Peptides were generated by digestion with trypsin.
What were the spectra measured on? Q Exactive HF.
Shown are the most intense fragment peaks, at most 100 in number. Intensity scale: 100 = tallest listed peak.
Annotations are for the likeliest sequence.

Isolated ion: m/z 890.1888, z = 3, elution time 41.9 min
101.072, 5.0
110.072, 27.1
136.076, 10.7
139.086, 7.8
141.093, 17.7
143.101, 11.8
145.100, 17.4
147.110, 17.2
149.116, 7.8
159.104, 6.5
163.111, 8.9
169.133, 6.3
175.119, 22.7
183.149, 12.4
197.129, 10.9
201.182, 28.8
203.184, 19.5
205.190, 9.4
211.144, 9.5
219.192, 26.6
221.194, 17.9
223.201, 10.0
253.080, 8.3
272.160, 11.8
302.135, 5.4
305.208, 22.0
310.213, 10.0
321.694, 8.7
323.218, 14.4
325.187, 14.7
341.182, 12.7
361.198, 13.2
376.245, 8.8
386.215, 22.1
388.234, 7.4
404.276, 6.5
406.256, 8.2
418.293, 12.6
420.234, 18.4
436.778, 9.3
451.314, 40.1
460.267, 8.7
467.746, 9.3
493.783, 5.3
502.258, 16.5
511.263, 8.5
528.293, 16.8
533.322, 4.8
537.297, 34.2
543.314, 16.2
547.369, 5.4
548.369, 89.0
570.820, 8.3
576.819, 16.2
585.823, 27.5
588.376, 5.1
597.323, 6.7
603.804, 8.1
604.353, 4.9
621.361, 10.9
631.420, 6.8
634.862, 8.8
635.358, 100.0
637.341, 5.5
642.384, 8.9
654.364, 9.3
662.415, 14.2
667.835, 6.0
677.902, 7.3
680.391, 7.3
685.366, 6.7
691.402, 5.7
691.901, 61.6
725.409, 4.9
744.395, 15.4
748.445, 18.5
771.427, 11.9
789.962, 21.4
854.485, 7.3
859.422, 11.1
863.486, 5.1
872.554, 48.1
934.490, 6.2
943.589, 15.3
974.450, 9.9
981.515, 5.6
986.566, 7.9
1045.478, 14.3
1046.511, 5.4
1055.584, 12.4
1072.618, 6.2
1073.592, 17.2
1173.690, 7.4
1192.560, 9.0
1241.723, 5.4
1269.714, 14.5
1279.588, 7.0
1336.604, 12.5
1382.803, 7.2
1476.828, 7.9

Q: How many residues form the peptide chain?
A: 19 amino acid residues.

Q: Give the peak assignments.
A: 635.358: b9²⁺, 548.369: y2, 691.901: b10²⁺, 872.554: y5, 451.314: y1, 537.297: b7²⁺, 585.823: b8²⁺, 789.962: b12-H2O²⁺, 748.445: b11²⁺, 1073.592: b7, 528.293: b7-H2O²⁺, 576.819: b8-H2O²⁺, 943.589: y6, 325.187: int. PLN, 1269.714: b9, 662.415: y3, 183.149: int. PL-CO, 1055.584: b7-H2O, 197.129: int. PV, 310.213: int. PVL, 211.144: int. PL, 436.778: y5²⁺, 986.566: b6, 1173.690: y8, 854.485: b13-H2O²⁺, 1382.803: b10, 631.420: b3, 169.133: int. PV-CO, 1072.618: y7, 1241.723: a9, 302.135: int. TEA, 493.783: b6²⁺, 863.486: b13²⁺

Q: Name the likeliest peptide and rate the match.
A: [+304.2054]-RVAPEESPVLLTEAPLNPK[+304.2054], secure

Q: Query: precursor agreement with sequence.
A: Using the theoretical m/z of 890.1880, one obtains an error of +0.9 ppm.

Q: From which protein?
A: Cardiac muscle actin (C7M84_001131, A0A3R7N8I3), residues 451 to 469; number of other genes with the same peptide: 31.

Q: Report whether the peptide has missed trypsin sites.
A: 1, on the C-terminal side of R1.

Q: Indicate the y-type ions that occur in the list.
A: y1, y2, y3, y5, y6, y7 and y8.